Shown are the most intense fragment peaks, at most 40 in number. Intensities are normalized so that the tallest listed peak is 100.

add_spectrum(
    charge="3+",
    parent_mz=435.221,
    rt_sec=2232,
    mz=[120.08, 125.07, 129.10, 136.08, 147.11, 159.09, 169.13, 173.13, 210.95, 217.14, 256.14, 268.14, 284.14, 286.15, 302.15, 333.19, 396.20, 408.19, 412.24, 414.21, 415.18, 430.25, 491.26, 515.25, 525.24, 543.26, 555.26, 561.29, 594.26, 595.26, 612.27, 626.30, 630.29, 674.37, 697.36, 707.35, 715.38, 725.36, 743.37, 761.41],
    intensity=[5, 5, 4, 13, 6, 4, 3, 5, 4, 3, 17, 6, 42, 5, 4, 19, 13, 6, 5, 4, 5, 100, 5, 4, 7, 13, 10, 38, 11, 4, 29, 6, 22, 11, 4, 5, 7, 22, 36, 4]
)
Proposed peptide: ERQESLMPWK
Confidence: firm, 99%
Next best: none
Modified residues: none | Share of listed intensity explained: 79% | Cleavages seen: 8 of 9 | Measured neutral mass: 1302.641 Da | Order not shown by the fragments: E1-R2
Peak identities: 147.11 y1, 333.19 y2, 430.25 y3, 561.29 y4, 674.37 y5, 761.41 y6, 286.15 b2, 414.21 b3, 630.29 b5, 743.37 b6, 129.10 y1-H2O, 412.24 y3-H2O, 268.14 b2-H2O, 396.20 b3-H2O, 525.24 b4-H2O, 612.27 b5-H2O, 725.36 b6-H2O, 715.38 a6, 256.14 internal-PW-CO, 284.14 internal-PW, 415.18 internal-MPW, 159.09 imm(W)

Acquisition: The specimen is from Homo sapiens. The enzyme used for digestion was trypsin. The technique used to fragment the peptides was HCD.